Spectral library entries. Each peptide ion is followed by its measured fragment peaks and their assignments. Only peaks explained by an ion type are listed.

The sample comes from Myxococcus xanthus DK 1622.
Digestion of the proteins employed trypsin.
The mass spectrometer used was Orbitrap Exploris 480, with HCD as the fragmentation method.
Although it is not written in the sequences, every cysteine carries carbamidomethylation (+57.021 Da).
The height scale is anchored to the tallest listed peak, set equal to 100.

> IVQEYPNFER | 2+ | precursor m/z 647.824
258.109 19 internal QE
287.134 2 y2-NH3
304.161 5 y2
331.666 24 y5(2+)
357.177 7 internal VQE
403.159 4 internal QEY-H2O
413.196 6 y6(2+)
421.170 7 internal QEY
442.264 2 a4
451.231 4 y3
470.261 10 b4
520.242 3 internal VQEY
532.744 50 y8-H2O(2+)
541.749 5 y8(2+)
565.275 7 y4
591.284 2 y9(2+)
638.825 1 precursor-H2O(2+)
645.298 7 y5-NH3
662.326 100 y5
825.389 55 y6
936.415 4 y7-H2O
954.432 55 y7
1065.464 18 y8-NH3
1082.490 74 y8
1181.558 7 y9
Posterior probability: 99%

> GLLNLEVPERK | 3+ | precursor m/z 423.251
265.159 15 y4(2+)
303.214 8 y2
314.692 7 y5(2+)
341.221 10 internal LLN
357.177 13 internal NLE
366.547 2 y9(3+)
370.209 4 y6-H2O(2+)
379.213 3 y6(2+)
432.257 4 y3
435.756 16 y7(2+)
456.245 5 internal NLEV
470.261 8 internal LNLE
484.261 8 y8-NH3(2+)
492.778 23 y8(2+)
512.285 3 y4-NH3
529.310 100 y4
540.807 4 y9-NH3(2+)
549.320 37 y9(2+)
628.378 44 y5
739.410 8 y6-H2O
757.421 52 y6
870.503 26 y7
967.526 2 y8-NH3
984.552 6 y8
Posterior probability: 99%

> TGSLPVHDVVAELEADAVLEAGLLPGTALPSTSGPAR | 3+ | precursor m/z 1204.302
314.169 2 internal DVV
440.252 2 internal PGTAL
603.316 2 b12(2+)
606.320 10 y13(2+)
647.351 2 internal PVHDVV
659.856 2 b13(2+)
662.866 4 y14(2+)
724.378 3 b14(2+)
759.900 2 b15(2+)
772.395 20 y8
817.406 10 b16(2+)
843.926 2 b17-H2O(2+)
852.926 16 b17(2+)
885.477 5 y9
888.461 2 b9-H2O
893.455 2 b18-H2O(2+)
902.459 17 b18(2+)
906.467 2 b9
956.518 3 y10
958.995 6 b19(2+)
1005.531 3 b10
1023.534 7 b20(2+)
1050.036 2 b21-H2O(2+)
1057.559 2 y11
1059.052 3 b21(2+)
1076.568 2 b11
1078.547 3 b22-H2O(2+)
1087.560 12 b22(2+)
1114.589 3 y12
1144.088 4 b23(2+)
1193.638 3 y13-H2O
1198.302 2 precursor-H2O(3+)
1211.638 100 y13
1318.689 3 b13
1324.722 17 y14
1437.810 3 y15
1447.763 3 b14
1494.825 10 y16
1518.782 3 b15
1565.867 4 y17
1633.801 2 b16
1694.903 2 y18
1704.846 3 b17
1803.901 6 b18
1808.001 2 y19
2400.275 2 b24
2401.264 4 b24 iso1
Posterior probability: 99%